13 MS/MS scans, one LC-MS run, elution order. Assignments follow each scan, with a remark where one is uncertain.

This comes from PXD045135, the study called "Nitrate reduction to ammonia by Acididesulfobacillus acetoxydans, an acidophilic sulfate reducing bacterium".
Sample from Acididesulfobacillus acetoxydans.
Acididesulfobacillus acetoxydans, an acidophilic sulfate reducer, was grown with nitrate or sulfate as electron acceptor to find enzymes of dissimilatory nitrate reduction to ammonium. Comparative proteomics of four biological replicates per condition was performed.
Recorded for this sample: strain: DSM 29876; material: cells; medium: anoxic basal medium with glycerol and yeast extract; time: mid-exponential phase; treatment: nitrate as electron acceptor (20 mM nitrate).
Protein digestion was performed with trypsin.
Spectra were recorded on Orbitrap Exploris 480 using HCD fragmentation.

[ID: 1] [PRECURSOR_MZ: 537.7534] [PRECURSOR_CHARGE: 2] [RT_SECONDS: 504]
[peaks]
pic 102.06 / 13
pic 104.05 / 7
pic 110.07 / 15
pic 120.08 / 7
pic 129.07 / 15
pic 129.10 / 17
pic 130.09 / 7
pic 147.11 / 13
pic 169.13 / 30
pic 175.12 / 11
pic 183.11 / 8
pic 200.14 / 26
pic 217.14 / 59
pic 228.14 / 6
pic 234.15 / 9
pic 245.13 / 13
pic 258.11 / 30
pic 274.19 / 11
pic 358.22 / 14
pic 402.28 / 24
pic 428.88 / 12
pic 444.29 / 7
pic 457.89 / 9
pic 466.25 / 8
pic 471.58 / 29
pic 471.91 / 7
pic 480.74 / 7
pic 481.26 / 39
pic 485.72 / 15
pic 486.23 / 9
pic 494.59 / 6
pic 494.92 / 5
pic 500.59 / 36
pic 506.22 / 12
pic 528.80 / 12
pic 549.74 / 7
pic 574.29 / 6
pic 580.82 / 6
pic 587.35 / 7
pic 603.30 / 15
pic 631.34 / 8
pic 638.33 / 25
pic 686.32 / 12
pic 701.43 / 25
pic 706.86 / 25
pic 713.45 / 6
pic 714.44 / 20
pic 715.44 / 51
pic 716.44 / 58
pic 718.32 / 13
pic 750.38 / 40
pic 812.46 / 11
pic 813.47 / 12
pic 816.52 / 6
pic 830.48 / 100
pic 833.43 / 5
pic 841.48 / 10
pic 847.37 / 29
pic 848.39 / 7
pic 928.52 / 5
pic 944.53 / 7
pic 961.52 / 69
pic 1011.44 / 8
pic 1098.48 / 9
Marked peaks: 102.06 immonium E | 110.07 immonium H | 175.12 y1 | 200.14 a2 | 228.14 b2 | 480.74 y8^2 | 603.30 y5 | 718.32 y6 | 847.37 y7
Suggested sequence: NLEDHYGAR (leaning, 80%); alternatively something else (doubtful, 20%)

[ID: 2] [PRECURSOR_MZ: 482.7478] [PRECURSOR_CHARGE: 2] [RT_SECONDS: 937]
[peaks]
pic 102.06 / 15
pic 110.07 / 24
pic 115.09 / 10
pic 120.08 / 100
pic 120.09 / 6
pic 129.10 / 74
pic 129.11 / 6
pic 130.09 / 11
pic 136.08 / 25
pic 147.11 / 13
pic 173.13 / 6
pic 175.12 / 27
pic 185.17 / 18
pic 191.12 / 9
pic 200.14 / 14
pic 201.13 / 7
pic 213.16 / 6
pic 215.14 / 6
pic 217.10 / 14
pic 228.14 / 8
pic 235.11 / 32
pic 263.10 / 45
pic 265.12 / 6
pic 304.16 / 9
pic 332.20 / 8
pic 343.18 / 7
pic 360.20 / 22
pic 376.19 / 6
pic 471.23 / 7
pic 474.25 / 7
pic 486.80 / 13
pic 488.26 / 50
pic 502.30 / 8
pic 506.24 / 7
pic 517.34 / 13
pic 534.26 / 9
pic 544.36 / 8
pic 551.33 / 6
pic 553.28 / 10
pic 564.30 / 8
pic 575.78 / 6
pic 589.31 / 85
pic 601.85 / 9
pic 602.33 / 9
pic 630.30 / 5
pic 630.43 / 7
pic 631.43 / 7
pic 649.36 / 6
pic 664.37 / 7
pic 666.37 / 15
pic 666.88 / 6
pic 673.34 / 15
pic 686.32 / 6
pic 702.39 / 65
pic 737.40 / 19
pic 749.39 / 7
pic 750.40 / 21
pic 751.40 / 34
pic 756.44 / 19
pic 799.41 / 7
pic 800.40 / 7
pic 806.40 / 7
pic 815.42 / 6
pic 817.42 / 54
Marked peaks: 120.08 immonium F | 129.11 immonium R | 175.12 y1 | 215.14 int LT | 235.11 a2 | 263.10 b2 | 343.18 y3-NH3 | 360.20 y3 | 376.19 b3 | 471.23 y4-NH3 | 488.26 y4 | 589.31 y5 | 702.39 y6 | 799.41 y7-H2O | 800.40 y7-NH3 | 817.42 y7
Suggested sequence: FDLTQANR (confident, 99%)
Elemental formula: C41H65N13O14
Mass error: +3.8 ppm
Residues whose order the peaks leave open: A6-N7

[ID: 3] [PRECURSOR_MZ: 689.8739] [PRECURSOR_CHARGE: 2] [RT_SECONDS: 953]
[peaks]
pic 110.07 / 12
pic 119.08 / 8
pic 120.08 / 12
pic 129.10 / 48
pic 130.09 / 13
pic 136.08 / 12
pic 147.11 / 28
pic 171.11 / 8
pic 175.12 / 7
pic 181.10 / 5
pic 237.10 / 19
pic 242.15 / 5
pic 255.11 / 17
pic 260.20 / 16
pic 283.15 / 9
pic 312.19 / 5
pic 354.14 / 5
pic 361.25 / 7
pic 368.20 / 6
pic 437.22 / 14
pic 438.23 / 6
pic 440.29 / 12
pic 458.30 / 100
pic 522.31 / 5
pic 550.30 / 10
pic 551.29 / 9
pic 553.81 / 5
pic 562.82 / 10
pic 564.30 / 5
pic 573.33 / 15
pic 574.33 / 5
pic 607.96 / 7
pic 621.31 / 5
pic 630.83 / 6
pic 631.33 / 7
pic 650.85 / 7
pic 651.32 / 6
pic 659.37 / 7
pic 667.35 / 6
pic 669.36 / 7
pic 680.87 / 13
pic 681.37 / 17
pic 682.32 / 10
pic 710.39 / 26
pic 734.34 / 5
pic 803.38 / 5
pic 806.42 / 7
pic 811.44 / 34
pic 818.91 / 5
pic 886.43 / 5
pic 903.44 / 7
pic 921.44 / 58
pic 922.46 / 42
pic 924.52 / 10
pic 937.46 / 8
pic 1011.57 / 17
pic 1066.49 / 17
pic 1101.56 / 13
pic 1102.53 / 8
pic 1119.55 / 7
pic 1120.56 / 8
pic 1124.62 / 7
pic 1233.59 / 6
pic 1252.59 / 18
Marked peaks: 110.07 immonium H | 129.10 y1-H2O | 130.09 y1-NH3 | 147.11 y1 | 237.10 b2-H2O | 255.11 b2 | 260.20 y2 | 354.14 int THD | 361.25 y3 | 368.20 b3 | 437.22 b4-H2O | 440.29 y4-H2O | 458.30 y4 | 550.30 b5-H2O | 553.81 y10-H2O^2 | 562.82 y10^2 | 573.33 y5 | 630.83 y11-NH3^2 | 631.33 y11-NH3^2+i | 669.36 b6 | 680.87 prec-H2O^2 | 681.37 prec-NH3^2 | 710.39 y6 | 806.42 b7 | 811.44 y7 | 903.44 b8-H2O | 921.44 b8 | 924.52 y8 | 1011.57 y9 | 1101.56 b10-H2O | 1119.55 b10 | 1120.56 b10+i
Suggested sequence: TH(ox)LSLTHDPTLK (leaning, 75%); alternatively something else (doubtful, 25%)

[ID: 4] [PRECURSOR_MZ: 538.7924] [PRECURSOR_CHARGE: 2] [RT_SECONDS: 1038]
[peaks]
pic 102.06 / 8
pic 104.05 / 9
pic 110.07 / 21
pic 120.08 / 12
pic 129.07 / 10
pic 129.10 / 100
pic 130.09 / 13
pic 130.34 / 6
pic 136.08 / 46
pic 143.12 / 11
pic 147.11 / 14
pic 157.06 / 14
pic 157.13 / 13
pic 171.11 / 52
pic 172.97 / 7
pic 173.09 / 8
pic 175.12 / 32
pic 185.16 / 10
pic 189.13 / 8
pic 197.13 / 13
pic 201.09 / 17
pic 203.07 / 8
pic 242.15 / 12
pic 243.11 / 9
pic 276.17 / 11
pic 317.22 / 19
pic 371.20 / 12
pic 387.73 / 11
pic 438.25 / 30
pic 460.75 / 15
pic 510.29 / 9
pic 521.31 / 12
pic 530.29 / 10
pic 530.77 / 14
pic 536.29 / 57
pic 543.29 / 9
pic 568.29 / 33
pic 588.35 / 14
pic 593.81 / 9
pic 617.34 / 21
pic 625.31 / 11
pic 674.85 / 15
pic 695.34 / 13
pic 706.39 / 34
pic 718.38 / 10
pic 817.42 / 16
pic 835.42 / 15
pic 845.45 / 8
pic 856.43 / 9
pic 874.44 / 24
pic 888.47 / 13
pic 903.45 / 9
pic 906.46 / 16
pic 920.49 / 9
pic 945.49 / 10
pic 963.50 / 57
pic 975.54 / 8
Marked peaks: 102.06 immonium E | 120.08 immonium F | 143.12 a2 | 171.11 b2 | 189.13 y2 | 242.15 b3 | 243.11 int GQG | 317.22 y3 | 371.20 b4 | 521.31 y5 | 706.39 y7 | 817.42 y8-H2O | 835.42 y8 | 888.47 b9 | 906.46 y9 | 945.49 y10-H2O | 963.50 y10
Suggested sequence: LGAEGQGFKVA (confident, 99%)
Elemental formula: C48H77N13O15
Mass error: +3.7 ppm
Residues whose order the peaks leave open: G5-Q6, G7-F8, V10-A11

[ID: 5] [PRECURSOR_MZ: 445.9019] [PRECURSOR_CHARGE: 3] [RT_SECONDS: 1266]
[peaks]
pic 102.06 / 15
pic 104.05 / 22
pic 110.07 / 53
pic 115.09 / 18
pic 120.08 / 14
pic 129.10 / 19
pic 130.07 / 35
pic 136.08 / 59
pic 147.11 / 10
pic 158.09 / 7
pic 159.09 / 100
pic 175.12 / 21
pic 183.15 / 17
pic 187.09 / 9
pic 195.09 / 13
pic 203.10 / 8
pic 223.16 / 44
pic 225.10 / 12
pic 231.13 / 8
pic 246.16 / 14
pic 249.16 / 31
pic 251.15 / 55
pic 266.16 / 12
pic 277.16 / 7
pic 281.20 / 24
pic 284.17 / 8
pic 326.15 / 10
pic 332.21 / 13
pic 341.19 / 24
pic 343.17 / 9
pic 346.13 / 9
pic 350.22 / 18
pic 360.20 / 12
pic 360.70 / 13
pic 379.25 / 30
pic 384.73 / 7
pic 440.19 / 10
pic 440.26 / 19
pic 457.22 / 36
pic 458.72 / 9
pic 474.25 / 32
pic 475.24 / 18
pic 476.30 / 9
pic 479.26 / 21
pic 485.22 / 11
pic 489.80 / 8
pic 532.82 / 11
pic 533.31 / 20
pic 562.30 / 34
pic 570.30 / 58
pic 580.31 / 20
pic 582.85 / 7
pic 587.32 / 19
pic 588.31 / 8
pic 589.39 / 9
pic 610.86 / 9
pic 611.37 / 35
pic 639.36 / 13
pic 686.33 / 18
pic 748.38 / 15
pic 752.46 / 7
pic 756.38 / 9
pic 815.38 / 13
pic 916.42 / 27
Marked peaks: nothing assigned
Suggested sequence: none found

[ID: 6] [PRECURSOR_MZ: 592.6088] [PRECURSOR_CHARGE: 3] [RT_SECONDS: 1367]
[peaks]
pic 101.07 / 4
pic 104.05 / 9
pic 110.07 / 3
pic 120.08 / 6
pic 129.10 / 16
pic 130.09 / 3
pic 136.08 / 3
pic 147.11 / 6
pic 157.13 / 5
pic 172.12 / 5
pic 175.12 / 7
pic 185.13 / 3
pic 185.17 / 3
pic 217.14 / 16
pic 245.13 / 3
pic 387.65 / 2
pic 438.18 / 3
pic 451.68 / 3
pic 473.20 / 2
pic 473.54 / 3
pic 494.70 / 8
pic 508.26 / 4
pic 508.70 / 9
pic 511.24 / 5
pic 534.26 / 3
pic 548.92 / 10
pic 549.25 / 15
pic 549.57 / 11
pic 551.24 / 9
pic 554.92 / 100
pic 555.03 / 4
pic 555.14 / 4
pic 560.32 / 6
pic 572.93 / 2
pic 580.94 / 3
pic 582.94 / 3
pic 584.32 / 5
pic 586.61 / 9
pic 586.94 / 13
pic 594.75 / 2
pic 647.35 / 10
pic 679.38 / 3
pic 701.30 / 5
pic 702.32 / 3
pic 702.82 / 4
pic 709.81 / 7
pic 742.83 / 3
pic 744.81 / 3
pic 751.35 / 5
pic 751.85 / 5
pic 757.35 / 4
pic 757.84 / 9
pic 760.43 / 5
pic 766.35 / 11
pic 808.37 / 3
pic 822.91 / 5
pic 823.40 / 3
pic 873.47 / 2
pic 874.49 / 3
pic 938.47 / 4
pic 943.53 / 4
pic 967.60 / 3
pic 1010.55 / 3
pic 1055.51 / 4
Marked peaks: 101.07 immonium Q | 104.05 immonium M | 136.08 immonium Y | 217.14 a2 | 245.13 b2 | 511.24 y13^3 | 560.32 y5 | 586.61 prec-H2O^3 | 586.94 prec-NH3^3 | 647.35 y6 | 702.32 y12^2 | 702.82 y12^2+i | 757.35 y13-H2O^2 | 757.84 y13-NH3^2 | 760.43 y7 | 766.35 y13^2
Suggested sequence: MIQYAEQNLSSGQRI with a potassium ion in place of a proton (+37.956 Da) (unlocalised) (tentative, 40%); alternatively something else (tentative, 60%)

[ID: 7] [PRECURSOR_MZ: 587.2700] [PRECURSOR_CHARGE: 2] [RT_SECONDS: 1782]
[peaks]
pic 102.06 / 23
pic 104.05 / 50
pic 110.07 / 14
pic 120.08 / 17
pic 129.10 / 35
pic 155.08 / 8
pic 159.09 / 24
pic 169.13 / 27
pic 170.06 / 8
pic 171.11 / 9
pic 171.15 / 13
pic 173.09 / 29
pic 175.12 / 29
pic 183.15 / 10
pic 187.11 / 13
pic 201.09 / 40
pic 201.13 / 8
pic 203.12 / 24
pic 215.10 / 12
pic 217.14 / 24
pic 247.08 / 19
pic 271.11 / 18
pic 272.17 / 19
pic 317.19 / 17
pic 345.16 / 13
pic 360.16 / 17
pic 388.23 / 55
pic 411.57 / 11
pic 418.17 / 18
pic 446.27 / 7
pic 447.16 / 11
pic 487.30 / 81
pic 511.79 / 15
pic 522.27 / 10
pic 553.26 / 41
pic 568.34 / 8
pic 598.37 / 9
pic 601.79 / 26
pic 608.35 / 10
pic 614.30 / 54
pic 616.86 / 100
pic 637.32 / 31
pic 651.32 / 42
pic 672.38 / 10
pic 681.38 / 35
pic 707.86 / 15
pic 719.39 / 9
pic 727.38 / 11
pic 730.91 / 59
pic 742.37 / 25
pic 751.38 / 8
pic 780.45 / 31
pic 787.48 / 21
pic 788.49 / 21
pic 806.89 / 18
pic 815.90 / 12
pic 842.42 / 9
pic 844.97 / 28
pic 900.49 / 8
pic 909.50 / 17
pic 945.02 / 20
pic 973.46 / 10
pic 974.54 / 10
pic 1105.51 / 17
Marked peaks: 102.06 immonium E | 104.05 immonium M | 110.07 immonium H | 120.08 immonium F | 173.09 a2 | 201.09 b2 | 271.11 y2 | 418.17 y3 | 447.16 b4 | 614.30 y5 | 727.38 y6 | 842.42 y7 | 973.46 y8
Suggested sequence: AEMDIPVFHD (fairly confident, 90%)
Elemental formula: C52H76N12O17S
Mass error: +7.0 ppm
Residues whose order the peaks leave open: A1-E2, P6-V7, H9-D10

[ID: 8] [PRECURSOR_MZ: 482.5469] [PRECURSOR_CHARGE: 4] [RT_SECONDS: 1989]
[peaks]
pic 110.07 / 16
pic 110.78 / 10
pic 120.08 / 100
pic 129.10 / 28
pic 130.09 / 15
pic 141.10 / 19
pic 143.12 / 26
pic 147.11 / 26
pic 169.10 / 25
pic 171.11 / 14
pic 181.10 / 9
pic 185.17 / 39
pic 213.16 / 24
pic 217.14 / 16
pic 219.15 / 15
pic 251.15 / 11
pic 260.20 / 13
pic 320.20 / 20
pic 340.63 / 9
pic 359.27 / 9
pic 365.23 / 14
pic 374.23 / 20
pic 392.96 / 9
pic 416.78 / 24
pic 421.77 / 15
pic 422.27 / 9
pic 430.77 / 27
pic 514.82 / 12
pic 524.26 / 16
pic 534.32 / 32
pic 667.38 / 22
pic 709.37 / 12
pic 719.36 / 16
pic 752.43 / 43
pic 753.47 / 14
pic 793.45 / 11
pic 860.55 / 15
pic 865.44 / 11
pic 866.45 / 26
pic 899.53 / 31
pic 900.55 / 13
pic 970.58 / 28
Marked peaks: 110.07 immonium H | 120.08 immonium F | 129.10 y1-H2O | 130.09 y1-NH3 | 141.10 int PA-CO | 143.12 int LG-CO | 147.11 y1 | 169.10 int PA | 171.11 int LG | 185.17 int VL-CO | 213.16 int VL | 251.15 int IH | 260.20 y2 | 320.20 y6^2 | 359.27 y3 | 365.23 b7-H2O^2 | 374.23 b7^2 | 421.77 b8-H2O^2 | 422.27 b8-NH3^2 | 430.77 b8^2 | 514.82 b10^2 | 534.32 y10^2 | 860.55 b8 | 899.53 y8 | 970.58 y9
Suggested sequence: KIHLGPTLPAFLS(-h2o)PNVLK (doubtful, 35%); alternatively something else (leaning, 65%)

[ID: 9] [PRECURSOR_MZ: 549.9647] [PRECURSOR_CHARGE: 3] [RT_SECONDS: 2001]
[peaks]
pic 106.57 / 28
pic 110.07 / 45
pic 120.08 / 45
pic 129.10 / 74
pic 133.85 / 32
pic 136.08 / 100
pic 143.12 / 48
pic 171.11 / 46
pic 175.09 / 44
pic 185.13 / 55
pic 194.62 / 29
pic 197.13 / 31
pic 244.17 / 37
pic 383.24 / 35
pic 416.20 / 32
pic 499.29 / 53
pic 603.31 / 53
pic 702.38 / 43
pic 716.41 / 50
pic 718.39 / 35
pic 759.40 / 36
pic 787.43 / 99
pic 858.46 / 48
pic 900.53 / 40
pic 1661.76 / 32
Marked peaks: 129.10 b2^2 | 136.08 immonium Y | 244.17 y2 | 603.31 y5 | 702.38 y6 | 759.40 y7
Suggested sequence: KKDM(ox)IISGGVN(-nh3)VYPK (tentative, 40%); alternatively something else (tentative, 60%)

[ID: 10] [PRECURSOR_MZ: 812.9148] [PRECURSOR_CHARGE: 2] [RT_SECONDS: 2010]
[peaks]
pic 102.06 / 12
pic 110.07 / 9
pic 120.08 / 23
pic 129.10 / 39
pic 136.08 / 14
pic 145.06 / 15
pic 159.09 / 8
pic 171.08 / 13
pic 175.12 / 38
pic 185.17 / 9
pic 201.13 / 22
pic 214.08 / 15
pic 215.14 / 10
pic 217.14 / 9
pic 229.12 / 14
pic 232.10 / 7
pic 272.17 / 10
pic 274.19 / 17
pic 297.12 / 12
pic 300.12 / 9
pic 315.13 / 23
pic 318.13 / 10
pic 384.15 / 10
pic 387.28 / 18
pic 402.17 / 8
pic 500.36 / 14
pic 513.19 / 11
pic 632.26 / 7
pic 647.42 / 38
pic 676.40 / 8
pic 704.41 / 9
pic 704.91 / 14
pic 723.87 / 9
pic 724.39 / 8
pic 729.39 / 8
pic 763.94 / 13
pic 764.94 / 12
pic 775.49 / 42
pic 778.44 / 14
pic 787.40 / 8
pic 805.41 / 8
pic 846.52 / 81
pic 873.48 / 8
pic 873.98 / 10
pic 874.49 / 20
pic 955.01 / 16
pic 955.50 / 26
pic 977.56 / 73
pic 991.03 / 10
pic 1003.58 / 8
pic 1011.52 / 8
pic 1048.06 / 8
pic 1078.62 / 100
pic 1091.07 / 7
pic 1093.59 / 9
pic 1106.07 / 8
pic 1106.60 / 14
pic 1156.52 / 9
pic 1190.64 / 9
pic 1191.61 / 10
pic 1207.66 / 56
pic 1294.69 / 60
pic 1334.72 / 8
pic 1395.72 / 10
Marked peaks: 102.06 immonium E | 120.08 immonium F | 145.06 b2 | 175.12 y1 | 214.08 b3-H2O | 232.10 b3 | 274.19 y2 | 297.12 b4-H2O | 300.12 int T(-h2o)SE | 315.13 b4 | 318.13 int SET | 384.15 b5-H2O | 387.28 y3 | 402.17 b5 | 500.36 y4 | 513.19 b6-H2O | 632.26 b7 | 647.42 y5 | 775.49 y6 | 846.52 y7
Suggested sequence: SGST(-h2o)SETM(ox)AQFLIVR (leaning, 80%); alternatively SGSTS(-h2o)ETM(ox)AQFLIVR (doubtful, 5%); alternatively something else (doubtful, 15%)
The fragments leave the site open.

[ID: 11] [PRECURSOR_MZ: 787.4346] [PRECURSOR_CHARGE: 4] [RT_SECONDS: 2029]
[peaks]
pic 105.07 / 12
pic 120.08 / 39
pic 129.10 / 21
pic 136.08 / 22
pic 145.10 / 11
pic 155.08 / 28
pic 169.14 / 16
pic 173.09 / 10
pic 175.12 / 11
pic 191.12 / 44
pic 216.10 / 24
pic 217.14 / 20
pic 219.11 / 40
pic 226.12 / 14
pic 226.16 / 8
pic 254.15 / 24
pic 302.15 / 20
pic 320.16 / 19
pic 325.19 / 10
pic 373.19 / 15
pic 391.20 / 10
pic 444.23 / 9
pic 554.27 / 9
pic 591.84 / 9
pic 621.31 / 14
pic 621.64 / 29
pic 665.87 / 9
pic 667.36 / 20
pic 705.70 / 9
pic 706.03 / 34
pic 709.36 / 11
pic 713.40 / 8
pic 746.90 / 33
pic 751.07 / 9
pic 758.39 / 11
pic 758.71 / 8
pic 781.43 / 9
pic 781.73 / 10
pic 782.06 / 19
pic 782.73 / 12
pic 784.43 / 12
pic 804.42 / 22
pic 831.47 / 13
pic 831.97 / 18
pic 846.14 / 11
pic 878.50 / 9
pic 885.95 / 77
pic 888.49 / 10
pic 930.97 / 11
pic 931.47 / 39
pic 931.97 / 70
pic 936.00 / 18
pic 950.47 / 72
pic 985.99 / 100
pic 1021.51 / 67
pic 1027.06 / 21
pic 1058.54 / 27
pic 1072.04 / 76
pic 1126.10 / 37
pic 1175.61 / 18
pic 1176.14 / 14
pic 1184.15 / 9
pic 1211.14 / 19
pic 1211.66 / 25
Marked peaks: 129.10 y1-H2O | 136.08 immonium Y | 554.27 b5 | 667.36 b6 | 831.47 y14^2 | 831.97 y14^2+i | 1027.06 y17^2 | 1184.15 y20^2
Suggested sequence: GREPNIINSLYLN(deam)PLELEEHNLKLQAK (doubtful, 10%); alternatively GREPNIINSLYLNPLELEEHNLKLQAK isolated at M+1 (doubtful, 10%); alternatively GREPNIINSLYLNPLELEEHN(deam)LKLQAK (doubtful, 5%); alternatively something else (leaning, 75%)

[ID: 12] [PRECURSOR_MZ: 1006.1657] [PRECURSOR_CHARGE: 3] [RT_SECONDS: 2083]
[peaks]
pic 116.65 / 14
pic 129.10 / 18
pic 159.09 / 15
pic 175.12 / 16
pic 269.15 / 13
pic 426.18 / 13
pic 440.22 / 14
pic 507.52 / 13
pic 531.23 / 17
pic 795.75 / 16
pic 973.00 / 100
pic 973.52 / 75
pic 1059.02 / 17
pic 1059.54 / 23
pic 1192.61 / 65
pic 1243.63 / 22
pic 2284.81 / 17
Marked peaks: 159.09 immonium W | 175.12 y1 | 440.22 int PAVGD | 531.23 b5 | 973.00 y18^2 | 1059.02 y20^2 | 1192.61 y23^2
Suggested sequence: DASWATPAVGDPGYGEVEGGKNGWQIVVR isolated at M+1 (tentative, 60%); alternatively something else (tentative, 40%)

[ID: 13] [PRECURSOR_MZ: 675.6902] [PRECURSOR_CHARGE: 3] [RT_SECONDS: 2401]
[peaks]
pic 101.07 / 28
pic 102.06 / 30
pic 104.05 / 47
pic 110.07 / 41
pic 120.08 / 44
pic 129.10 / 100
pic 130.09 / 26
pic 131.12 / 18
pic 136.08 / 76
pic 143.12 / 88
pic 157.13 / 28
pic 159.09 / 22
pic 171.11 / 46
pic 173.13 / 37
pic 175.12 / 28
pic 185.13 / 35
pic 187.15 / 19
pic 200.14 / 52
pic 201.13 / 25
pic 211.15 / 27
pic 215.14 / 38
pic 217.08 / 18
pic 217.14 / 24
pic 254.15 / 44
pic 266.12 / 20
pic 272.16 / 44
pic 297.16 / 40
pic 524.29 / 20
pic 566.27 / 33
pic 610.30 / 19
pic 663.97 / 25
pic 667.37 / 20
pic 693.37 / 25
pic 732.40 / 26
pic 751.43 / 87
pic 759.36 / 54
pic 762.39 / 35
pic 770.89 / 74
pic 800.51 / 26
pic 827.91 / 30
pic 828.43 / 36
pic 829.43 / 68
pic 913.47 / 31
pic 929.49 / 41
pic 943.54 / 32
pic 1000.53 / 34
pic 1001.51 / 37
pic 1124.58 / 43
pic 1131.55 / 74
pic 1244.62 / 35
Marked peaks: 101.07 immonium Q | 104.05 immonium M | 110.07 immonium H | 143.12 a2 | 159.09 immonium W | 171.11 b2 | 175.12 y1 | 254.15 b3-H2O | 272.16 b3 | 297.16 int PAQ | 566.27 y10^2 | 759.36 y6 | 762.39 y14-NH3^2 | 770.89 y14^2 | 827.91 y15^2 | 1131.55 y10 | 1244.62 y11
Suggested sequence: GITVNPAQLMAGISHAAW(diox)R (doubtful, 35%); alternatively something else (leaning, 65%)